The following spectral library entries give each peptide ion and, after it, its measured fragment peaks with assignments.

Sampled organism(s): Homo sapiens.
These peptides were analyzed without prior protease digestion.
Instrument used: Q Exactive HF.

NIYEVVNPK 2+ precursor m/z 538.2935
	84.045=13 <E-H2O immonium>
	84.081=19 <K-NH3 immonium>
	86.097=100 <L/I immonium>
	87.056=8 <a1>
	88.040=14
	101.071=8
	102.055=8 <E immonium>
	104.071=8
	110.071=11
	120.081=27
	122.081=8
	129.102=24 <y1-H2O>
	136.076=42 <Y immonium>
	141.102=9
	147.113=10 <y1>
	155.118=14
	165.054=7
	167.055=17
	173.127=12
	182.081=14
	183.113=14
	200.139=85 <a2>
	201.123=9
	228.133=15 <b2>
	239.096=9
	244.165=22 <y2>
	279.135=26
	293.113=15 <int YE>
	299.061=31
	301.060=31
	358.211=12 <y3>
	392.180=9 <int YEV>
	417.032=14
	456.246=7
	457.277=6 <y4>
	521.221=8
	556.342=7 <y5>
	685.390=7 <y6>
	769.395=9
	848.452=15 <y7>
Match probability: 0.99

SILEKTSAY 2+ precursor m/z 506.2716
	70.066=3
	72.081=5
	73.047=2
	84.081=12 <K-NH3 immonium>
	86.097=39 <L/I immonium>
	87.056=6
	91.058=3
	105.066=2
	128.107=4
	129.102=24
	131.082=12 <int SA-CO>
	136.076=16 <Y immonium>
	159.077=5 <int SA>
	165.055=6
	167.055=3
	173.128=100 <a2>
	182.081=13 <y1>
	201.123=17 <b2>
	215.139=3 <int LE-CO>
	240.134=6 <int EK-H2O>
	243.134=3 <int LE>
	253.118=3 <y2>
	258.144=2 <int EK>
	283.140=3
	371.230=2 <int LEK>
	388.221=3 <int KTSA>
	401.981=2
	418.995=2
	419.996=6
	420.993=3
	446.211=3
	472.274=5 <int LEKT>
	541.297=2
	559.308=2
	561.231=3
	569.293=7 <y5>
	612.334=2
	630.344=4
	698.333=5 <y6>
	811.420=7 <y7>
Match probability: 0.99

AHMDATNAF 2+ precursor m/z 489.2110
	70.066=23
	71.580=8
	72.081=33
	74.061=22 <T immonium>
	84.045=9
	84.081=17
	86.097=36
	87.056=29 <N immonium>
	91.058=19
	101.071=6
	110.071=20 <H immonium>
	113.071=7
	120.081=100 <F immonium>
	122.081=7
	129.102=21
	131.082=10
	136.076=19
	141.066=8
	147.112=8
	159.076=9
	159.113=8
	166.086=70 <y1>
	167.055=12
	182.081=10
	192.077=8
	209.103=38 <b2>
	237.122=13 <y2>
	244.213=28
	291.128=6
	305.125=7 <b6-H2O 2+>
	340.143=12 <b3>
	400.983=8
	418.994=43
	455.169=17 <b4>
	526.208=22 <b5>
	609.242=15 <b6-H2O>
	627.257=10 <b6>
	631.307=6
	723.287=7 <b7-H2O>
	741.298=10 <b7>
Match probability: 0.99

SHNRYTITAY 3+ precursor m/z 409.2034
	86.097=43 <L/I immonium>
	91.055=5
	102.055=3
	110.072=14 <H immonium>
	119.050=8
	120.081=9
	122.081=3
	123.044=7
	129.102=24
	131.129=16
	136.076=100 <Y immonium>
	147.044=5
	165.055=33
	175.119=3
	182.081=40 <y1>
	187.144=4
	197.103=3 <a2>
	197.128=3
	208.072=3
	225.098=11 <b2>
	231.124=2
	244.214=5
	249.161=10
	251.149=3
	253.119=3 <y2>
	315.660=4
	329.656=5 <b5 2+>
	357.676=2
	366.181=3
	371.174=10 <b6-H2O 2+>
	380.180=18 <b6 2+>
	393.236=4
	422.724=4
	434.725=3
	478.241=9 <b8-H2O 2+>
	715.313=3
	731.372=5
	741.338=5 <b6-H2O>
	759.352=6 <b6>
	955.465=3
Match probability: 0.99